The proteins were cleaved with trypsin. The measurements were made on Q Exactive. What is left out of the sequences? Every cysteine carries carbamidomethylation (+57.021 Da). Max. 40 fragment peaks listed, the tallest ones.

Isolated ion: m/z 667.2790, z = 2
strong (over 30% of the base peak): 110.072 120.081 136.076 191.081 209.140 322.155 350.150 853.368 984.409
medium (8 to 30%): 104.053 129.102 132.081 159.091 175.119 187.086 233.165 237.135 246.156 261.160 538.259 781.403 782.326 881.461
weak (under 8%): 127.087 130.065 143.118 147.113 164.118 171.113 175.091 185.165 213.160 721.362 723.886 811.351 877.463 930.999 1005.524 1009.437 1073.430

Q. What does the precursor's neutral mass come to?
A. Computed: 1332.543 Da. Method: (m/z − 1.00728) × 2.

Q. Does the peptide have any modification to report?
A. No, nothing to report.

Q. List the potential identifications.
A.
1. YWMADEYEAR [99%]

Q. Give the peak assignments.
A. 984.41 y8, 136.08 imm(Y), 322.16 a2, 350.15 b2, 853.37 y7, 175.12 y1, 159.09 imm(W), 782.33 y6, 246.16 y2, 104.05 imm(M), 538.26 y4